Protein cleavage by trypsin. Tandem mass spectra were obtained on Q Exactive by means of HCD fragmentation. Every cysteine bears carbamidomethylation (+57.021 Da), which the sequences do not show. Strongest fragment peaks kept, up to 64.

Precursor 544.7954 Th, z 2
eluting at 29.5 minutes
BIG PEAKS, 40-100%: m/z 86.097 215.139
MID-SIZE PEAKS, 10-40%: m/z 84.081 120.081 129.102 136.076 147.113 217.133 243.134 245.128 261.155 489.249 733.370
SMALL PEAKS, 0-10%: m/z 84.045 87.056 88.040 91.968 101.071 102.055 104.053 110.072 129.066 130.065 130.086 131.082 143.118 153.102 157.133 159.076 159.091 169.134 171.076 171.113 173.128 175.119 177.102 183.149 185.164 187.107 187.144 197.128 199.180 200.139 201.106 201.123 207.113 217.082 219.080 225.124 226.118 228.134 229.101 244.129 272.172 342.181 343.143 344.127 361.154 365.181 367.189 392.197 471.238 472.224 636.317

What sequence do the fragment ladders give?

The precursor's neutral mass is 1087.576 Da, given m/z 544.7954 and charge 2+.

y series | from C-terminus | start H2O + H+ (19.018):
y1 147.113: +128.095 = K
y2 261.155: +114.042 = N
y3 392.197: +131.042 = M
y4 489.249: +97.052 = P
y5 636.317: +147.068 = F
y6 733.370: +97.053 = P
Between the last y ion and the whole peptide (MH+): 355.21 = a gap (residues unknown)

These singly charged ions give only part of the sequence: [355.21 Da]PFPMNK.

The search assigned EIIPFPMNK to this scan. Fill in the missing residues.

355.21 = EII (calculated 355.211)
Its calculated mass is 1087.574 Da, and the precursor gives 1087.576.

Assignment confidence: very strong
Peaks accounted for: 147.113 y1, 261.155 y2, 392.197 y3, 489.249 y4, 245.128 y4(2+), 636.317 y5, 733.370 y6, 367.189 y6(2+), 243.134 b2, 129.102 y1-H2O, 130.086 y1-NH3, 244.129 y2-NH3, 471.238 y4-H2O, 472.224 y4-NH3, 225.124 b2-H2O, 102.055 a1, 215.139 a2, 201.106 int(PM-CO), 229.101 int(PM), 342.181 int(PFP), 343.143 int(PMN), 84.045 immonium E-H2O, 84.081 immonium K-NH3, 86.097 immonium L/I, 87.056 immonium N, 104.053 immonium M, 120.081 immonium F